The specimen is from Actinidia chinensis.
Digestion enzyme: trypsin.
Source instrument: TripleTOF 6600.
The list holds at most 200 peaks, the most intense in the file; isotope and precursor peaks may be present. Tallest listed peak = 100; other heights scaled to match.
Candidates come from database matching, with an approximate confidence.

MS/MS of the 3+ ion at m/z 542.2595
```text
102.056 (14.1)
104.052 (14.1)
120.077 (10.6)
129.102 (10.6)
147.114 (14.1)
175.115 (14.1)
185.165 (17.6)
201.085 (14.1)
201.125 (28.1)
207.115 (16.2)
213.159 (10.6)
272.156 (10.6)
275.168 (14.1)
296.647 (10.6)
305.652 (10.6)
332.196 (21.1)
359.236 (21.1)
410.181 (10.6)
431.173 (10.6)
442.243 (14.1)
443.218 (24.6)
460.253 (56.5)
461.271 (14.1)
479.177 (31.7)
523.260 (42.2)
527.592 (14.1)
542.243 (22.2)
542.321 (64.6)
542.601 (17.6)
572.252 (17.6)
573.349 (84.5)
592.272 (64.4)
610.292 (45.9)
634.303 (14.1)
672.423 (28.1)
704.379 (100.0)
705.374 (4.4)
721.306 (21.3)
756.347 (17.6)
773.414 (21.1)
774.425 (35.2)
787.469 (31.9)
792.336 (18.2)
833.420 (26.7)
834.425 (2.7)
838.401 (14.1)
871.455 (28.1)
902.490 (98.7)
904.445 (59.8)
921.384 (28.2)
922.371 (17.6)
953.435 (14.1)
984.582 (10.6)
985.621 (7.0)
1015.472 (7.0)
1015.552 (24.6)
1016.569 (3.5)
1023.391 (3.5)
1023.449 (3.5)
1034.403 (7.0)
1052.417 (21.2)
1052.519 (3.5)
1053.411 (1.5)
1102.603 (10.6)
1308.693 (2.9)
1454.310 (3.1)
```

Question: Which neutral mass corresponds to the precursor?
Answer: 1623.757 Da, where the mass equals 3 times (m/z − 1.00728).

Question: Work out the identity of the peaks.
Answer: 147.114: y1, 275.168: y2, 332.196: y3, 460.253: y4, 704.379: y6, 833.420: y7, 904.445: y8, 479.177: b4, 592.272: b5, 721.306: b6, 792.336: b7, 921.384: b8, 1052.417: b9, 129.102: y1-H2O, 442.243: y4-H2O, 443.218: y4-NH3, 1015.472: y9-H2O, 1034.403: b9-H2O, 207.115: a2, 102.056: E immonium, 104.052: M immonium, 834.425: y7 isotope

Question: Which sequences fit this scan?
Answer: SFDELEAEMLQGQK
Estimated probability: 90%